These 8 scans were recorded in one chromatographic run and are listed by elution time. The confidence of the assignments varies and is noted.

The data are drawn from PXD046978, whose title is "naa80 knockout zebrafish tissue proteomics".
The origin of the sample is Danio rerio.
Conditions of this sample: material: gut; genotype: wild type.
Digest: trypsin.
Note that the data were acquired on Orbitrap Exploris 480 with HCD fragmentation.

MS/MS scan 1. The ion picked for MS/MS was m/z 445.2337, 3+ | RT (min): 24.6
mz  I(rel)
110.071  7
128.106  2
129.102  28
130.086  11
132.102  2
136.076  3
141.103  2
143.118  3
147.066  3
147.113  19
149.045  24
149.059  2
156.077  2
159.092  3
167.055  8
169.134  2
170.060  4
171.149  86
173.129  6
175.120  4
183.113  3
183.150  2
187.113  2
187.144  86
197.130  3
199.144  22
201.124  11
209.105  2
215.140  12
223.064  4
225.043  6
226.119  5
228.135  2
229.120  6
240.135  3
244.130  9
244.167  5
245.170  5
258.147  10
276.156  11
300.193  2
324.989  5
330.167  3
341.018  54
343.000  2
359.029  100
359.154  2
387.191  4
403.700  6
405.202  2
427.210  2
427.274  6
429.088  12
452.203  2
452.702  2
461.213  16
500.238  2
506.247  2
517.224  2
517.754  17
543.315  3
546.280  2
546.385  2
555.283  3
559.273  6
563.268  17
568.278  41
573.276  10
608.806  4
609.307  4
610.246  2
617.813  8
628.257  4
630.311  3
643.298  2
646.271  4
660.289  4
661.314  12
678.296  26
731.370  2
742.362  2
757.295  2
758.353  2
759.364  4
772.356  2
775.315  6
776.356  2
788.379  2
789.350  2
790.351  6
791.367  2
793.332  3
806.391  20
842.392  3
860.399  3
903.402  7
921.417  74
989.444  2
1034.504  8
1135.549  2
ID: VVTIDKDGTEEK
Confidence: almost certain
Annotated peaks: 147.113 -> y1; 276.156 -> y2; 405.202 -> y3; 506.247 -> y4; 563.268 -> y5; 678.296 -> y6; 806.391 -> y7; 403.700 -> y7^2+; 921.417 -> y8; 461.213 -> y8^2+; 1034.504 -> y9; 517.754 -> y9^2+; 1135.549 -> y10; 568.278 -> y10^2+; 617.813 -> y11^2+; 199.144 -> b2; 300.193 -> b3; 129.102 -> y1-H2O; 130.086 -> y1-NH3; 258.147 -> y2-H2O; 387.191 -> y3-H2O; 660.289 -> y6-H2O; 788.379 -> y7-H2O; 903.402 -> y8-H2O; 452.203 -> y8-H2O^2+; 452.702 -> y8-NH3^2+; 559.273 -> y10-H2O^2+; 608.806 -> y11-H2O^2+; 171.149 -> a2; 173.129 -> int(VT-CO); 183.113 -> int(VT-H2O); 187.144 -> int(TI-CO); 197.130 -> int(TI-H2O); 201.124 -> int(VT); 215.140 -> int(TI); 229.120 -> int(ID); 244.130 -> int(DK); 330.167 -> int(TID); 359.154 -> int(DKD); 609.307 -> y11-H2O^2+ 13C

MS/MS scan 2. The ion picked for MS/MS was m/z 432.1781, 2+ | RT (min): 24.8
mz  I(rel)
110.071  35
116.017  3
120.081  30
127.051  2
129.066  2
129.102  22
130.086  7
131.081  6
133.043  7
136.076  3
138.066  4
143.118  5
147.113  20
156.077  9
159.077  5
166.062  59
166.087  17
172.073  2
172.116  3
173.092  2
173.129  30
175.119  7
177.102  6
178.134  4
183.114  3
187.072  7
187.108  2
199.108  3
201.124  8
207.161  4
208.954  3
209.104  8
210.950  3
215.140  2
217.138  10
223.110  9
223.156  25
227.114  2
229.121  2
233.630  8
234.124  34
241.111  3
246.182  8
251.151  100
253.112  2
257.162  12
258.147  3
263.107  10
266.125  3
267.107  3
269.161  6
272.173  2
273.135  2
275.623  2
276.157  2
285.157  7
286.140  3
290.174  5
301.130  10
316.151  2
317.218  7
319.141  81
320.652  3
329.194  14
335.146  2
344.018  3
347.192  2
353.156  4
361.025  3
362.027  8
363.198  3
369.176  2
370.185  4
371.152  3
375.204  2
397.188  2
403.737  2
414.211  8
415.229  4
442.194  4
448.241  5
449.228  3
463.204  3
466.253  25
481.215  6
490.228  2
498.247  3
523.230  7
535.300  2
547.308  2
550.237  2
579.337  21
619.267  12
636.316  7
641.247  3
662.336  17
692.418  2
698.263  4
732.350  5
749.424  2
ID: AHGSQC[Carbamidomethyl]GF
Confidence: more likely than not
Annotated peaks: 166.087 -> y1; 223.110 -> y2; 209.104 -> b2; 266.125 -> b3; 353.156 -> b4; 481.215 -> b5; 241.111 -> b5^2+; 641.247 -> b6; 698.263 -> b7; 335.146 -> b4-H2O; 463.204 -> b5-H2O; 110.071 -> immonium H; 120.081 -> immonium F; 133.043 -> immonium C(cam)

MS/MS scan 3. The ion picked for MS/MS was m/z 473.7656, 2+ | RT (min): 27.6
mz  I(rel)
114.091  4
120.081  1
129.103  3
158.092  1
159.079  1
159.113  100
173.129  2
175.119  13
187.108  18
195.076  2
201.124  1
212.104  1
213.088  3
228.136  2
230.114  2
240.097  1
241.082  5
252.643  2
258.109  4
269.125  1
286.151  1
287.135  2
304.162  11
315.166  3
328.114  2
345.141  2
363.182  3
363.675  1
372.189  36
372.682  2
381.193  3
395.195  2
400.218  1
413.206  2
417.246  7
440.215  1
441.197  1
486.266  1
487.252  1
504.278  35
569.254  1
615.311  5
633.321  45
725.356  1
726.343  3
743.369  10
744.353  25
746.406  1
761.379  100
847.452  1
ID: LSLESELR
Confidence: highly likely
Annotated peaks: 175.119 -> y1; 417.246 -> y3; 504.278 -> y4; 252.643 -> y4^2+; 633.321 -> y5; 746.406 -> y6; 201.124 -> b2; 158.092 -> y1-NH3; 400.218 -> y3-NH3; 486.266 -> y4-H2O; 487.252 -> y4-NH3; 615.311 -> y5-H2O; 173.129 -> a2

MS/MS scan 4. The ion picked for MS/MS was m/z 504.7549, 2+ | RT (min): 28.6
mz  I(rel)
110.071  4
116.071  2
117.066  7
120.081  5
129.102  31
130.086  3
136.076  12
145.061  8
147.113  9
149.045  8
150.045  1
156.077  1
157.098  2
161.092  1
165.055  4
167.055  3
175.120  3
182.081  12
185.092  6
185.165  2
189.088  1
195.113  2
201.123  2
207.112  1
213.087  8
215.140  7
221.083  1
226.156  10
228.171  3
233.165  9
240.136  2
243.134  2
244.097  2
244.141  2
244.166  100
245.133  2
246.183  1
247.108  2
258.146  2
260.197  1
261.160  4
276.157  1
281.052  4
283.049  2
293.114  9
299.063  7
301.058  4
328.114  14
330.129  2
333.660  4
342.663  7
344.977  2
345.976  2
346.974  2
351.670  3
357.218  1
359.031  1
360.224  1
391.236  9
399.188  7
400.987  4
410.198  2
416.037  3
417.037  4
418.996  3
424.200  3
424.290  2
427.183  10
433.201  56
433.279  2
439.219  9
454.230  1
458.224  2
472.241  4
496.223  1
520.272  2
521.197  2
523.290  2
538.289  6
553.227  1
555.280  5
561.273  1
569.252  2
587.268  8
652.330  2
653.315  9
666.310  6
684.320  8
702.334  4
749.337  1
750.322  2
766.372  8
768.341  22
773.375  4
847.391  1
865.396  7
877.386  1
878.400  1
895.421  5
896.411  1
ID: LENEYNVK
Confidence: highly likely
Annotated peaks: 147.113 -> y1; 246.183 -> y2; 360.224 -> y3; 523.290 -> y4; 652.330 -> y5; 766.372 -> y6; 895.421 -> y7; 243.134 -> b2; 129.102 -> y1-H2O; 130.086 -> y1-NH3; 228.171 -> y2-H2O; 878.400 -> y7-NH3; 215.140 -> a2; 136.076 -> immonium Y

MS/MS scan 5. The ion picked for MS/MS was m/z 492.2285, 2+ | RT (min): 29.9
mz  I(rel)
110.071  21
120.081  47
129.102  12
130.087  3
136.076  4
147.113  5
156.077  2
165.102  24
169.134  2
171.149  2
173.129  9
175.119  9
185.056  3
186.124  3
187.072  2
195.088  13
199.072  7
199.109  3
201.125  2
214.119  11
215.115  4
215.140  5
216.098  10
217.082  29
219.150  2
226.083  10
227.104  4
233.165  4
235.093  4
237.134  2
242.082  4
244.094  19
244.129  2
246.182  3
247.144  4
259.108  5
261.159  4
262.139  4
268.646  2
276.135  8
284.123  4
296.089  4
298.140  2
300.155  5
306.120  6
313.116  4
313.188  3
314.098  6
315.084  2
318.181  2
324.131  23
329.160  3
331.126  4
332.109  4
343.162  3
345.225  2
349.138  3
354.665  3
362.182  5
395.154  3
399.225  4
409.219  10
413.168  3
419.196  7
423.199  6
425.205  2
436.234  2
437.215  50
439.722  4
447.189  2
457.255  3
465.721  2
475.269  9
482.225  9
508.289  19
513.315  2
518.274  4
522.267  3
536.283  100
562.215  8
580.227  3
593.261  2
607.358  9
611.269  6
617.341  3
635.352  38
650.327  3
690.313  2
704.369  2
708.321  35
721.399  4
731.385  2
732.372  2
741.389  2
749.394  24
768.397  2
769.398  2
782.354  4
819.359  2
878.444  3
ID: FQPEGYDK
Confidence: highly likely
Annotated peaks: 147.113 -> y1; 262.139 -> y2; 425.205 -> y3; 482.225 -> y4; 611.269 -> y5; 708.321 -> y6; 354.665 -> y6^2+; 276.135 -> b2; 129.102 -> y1-H2O; 130.087 -> y1-NH3; 244.129 -> y2-H2O; 593.261 -> y5-H2O; 690.313 -> y6-H2O; 819.359 -> y7-NH3; 259.108 -> b2-NH3; 120.081 -> immonium F; 136.076 -> immonium Y

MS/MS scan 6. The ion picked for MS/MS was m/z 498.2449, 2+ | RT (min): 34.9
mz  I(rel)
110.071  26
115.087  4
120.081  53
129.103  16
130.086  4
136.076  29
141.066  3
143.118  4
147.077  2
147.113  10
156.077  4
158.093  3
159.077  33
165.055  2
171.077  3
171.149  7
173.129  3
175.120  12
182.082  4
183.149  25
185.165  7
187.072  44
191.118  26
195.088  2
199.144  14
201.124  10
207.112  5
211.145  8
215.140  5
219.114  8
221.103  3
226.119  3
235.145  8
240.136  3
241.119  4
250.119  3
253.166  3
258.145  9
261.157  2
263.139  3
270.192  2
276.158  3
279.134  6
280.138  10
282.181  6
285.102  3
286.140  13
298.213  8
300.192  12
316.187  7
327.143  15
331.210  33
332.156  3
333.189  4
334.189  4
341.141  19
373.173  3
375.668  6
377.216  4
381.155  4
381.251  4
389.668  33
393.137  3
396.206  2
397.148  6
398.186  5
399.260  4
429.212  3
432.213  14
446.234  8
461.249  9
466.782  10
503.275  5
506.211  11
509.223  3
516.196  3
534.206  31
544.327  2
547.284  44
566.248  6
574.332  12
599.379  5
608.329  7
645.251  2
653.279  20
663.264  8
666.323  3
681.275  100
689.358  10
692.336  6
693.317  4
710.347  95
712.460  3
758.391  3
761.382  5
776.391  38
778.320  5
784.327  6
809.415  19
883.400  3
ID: DAVYTDGVR
Confidence: almost certain
Annotated peaks: 175.120 -> y1; 331.210 -> y3; 446.234 -> y4; 547.284 -> y5; 710.347 -> y6; 809.415 -> y7; 187.072 -> b2; 286.140 -> b3; 158.093 -> y1-NH3; 429.212 -> y4-NH3; 692.336 -> y6-H2O; 693.317 -> y6-NH3; 396.206 -> y7-H2O^2+; 432.213 -> y8-NH3^2+; 159.077 -> a2; 258.145 -> a3; 373.173 -> int(TDGV); 136.076 -> immonium Y

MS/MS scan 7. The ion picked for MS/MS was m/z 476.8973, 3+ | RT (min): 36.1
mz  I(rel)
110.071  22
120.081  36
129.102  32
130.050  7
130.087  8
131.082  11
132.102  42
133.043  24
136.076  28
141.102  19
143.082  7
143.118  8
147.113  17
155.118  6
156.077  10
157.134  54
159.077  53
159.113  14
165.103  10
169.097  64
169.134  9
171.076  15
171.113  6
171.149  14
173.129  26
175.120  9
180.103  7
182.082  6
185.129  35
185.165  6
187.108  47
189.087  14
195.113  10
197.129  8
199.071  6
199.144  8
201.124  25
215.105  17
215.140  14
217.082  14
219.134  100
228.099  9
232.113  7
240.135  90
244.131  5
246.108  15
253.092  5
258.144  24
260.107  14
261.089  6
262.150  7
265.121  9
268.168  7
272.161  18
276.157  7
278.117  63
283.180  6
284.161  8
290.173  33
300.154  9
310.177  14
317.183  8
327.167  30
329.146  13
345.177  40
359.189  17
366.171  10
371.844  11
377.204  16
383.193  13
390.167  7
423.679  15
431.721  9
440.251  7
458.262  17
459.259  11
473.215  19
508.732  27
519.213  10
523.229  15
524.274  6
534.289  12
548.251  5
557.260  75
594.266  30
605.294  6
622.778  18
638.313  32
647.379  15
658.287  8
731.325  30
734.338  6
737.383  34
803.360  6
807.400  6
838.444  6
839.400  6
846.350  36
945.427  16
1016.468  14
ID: ALMPAVDHATC[Carbamidomethyl]SR
Confidence: almost certain
Annotated peaks: 175.120 -> y1; 262.150 -> y2; 523.229 -> y4; 594.266 -> y5; 731.325 -> y6; 366.171 -> y6^2+; 846.350 -> y7; 423.679 -> y7^2+; 945.427 -> y8; 473.215 -> y8^2+; 1016.468 -> y9; 508.732 -> y9^2+; 557.260 -> y10^2+; 371.844 -> y10^3+; 622.778 -> y11^2+; 185.129 -> b2; 548.251 -> y10-H2O^2+; 157.134 -> a2; 268.168 -> int(PAV); 383.193 -> int(PAVD); 110.071 -> immonium H; 133.043 -> immonium C(cam)

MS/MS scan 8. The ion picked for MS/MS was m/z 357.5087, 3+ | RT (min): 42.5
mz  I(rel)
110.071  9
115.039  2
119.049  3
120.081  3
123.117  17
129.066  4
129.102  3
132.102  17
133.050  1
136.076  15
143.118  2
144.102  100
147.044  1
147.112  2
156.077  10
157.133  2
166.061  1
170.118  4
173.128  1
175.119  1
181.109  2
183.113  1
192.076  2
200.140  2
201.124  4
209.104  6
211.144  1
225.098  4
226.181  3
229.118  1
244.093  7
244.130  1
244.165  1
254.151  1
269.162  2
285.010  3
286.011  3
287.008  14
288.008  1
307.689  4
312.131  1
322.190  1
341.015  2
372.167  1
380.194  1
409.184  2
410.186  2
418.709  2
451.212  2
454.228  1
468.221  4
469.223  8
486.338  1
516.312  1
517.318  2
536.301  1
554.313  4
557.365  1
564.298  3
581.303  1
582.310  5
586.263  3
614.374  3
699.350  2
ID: YAHLGMELH
Confidence: highly likely
Annotated peaks: 156.077 -> y1; 269.162 -> y2; 586.263 -> y5; 699.350 -> y6; 418.709 -> y7^2+; 454.228 -> y8^2+; 372.167 -> b3; 380.194 -> y3-H2O; 110.071 -> immonium H; 136.076 -> immonium Y